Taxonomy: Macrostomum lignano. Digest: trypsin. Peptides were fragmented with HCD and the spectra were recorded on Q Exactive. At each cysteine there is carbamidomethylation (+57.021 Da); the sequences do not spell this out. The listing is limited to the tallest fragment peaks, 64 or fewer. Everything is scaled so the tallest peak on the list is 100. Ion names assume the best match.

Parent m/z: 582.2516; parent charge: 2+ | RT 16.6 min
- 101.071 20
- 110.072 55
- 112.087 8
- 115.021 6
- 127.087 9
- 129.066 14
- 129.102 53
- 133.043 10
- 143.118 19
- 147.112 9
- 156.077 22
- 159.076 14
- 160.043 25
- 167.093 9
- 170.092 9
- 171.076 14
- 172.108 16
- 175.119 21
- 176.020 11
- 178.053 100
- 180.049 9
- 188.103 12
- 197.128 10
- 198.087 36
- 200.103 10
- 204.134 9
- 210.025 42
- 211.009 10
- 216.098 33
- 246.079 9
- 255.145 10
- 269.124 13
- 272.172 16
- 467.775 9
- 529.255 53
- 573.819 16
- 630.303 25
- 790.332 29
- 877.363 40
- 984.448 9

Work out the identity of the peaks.
y1 at 175.119, y2 at 272.172, y4 at 529.255, y5 at 630.303, y6 at 790.332, y7 at 877.363, b2 at 129.066, b3 at 216.098, y2-17 at 255.145, b3-18 at 198.087, b4-18 at 269.124, a2 at 101.071, a3 at 188.103, immonium R-17 at 112.087, immonium C(cam) at 133.043

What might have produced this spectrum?
AGSASCTPCPR
Confidence: 99%

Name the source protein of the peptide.
MACPF domain-containing protein (BOX15_Mlig029702g1, A0A267E523), residues 1277 to 1287; it is shared, with other genes numbering 1.

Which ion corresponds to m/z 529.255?
The peak at m/z 529.255 is y4: the last 4 residues (PCPR), charge 1+.